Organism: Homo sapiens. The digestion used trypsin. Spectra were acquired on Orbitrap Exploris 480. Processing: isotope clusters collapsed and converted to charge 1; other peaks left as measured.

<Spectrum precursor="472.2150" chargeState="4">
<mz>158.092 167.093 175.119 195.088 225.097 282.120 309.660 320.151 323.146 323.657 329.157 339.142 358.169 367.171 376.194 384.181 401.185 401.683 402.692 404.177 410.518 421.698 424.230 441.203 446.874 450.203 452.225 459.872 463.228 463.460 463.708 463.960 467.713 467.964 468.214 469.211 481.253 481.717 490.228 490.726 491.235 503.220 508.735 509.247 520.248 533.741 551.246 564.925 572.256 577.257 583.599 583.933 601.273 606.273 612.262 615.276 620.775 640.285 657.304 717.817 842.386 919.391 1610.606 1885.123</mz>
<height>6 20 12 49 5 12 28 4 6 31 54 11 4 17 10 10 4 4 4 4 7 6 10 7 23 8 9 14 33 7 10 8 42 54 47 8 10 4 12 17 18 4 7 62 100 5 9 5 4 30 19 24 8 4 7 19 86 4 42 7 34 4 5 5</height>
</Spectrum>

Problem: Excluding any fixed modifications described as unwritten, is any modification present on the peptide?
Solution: Modifications to report: none.

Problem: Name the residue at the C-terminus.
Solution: R, arginine.

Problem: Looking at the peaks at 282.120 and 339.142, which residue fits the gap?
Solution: Subtraction gives 57.022, which matches the residue mass of glycine (G) (57.021).

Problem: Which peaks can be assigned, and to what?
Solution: 158.092 [y1-NH3+], 167.093 [a2+], 175.119 [y1+], 195.088 [b2+], 225.097 [int HS], 282.120 [b3+], 320.151 [y7-H2O++], 323.146 [int HGQ], 323.657 [b7++], 329.157 [y7++], 339.142 [b4+], 358.169 [b8-H2O++], 367.171 [b8++], 376.194 [y4+], 384.181 [y8-H2O++], 401.683 [b9-H2O++], 410.518 [b13+++], 421.698 [y9++], 424.230 [a5+], 452.225 [b5+], 459.872 [y14+++], 463.228 [y5+], 467.713 [precursor-H2O++++], 467.964 [precursor-NH3++++], 468.214 [precursor-NH3++++ 13C], 481.253 [a6+], 481.717 [y10-NH3++], 490.228 [y10++], 491.235 [b6-H2O+], 503.220 [y6-NH3+], 509.247 [b6+], 520.248 [y6+], 533.741 [y11++], 551.246 [b12++], 577.257 [y12++], 583.599 [y19+++], 583.933 [y19+++ 13C], 606.273 [b13-H2O++], 612.262 [y13-NH3++], 615.276 [b13++], 620.775 [y13++], 640.285 [y7-NH3+], 657.304 [y7+], 717.817 [y15++], 842.386 [y9+]

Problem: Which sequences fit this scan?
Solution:
* HGSGLGHSSSHGQHGSGSGR: 0.99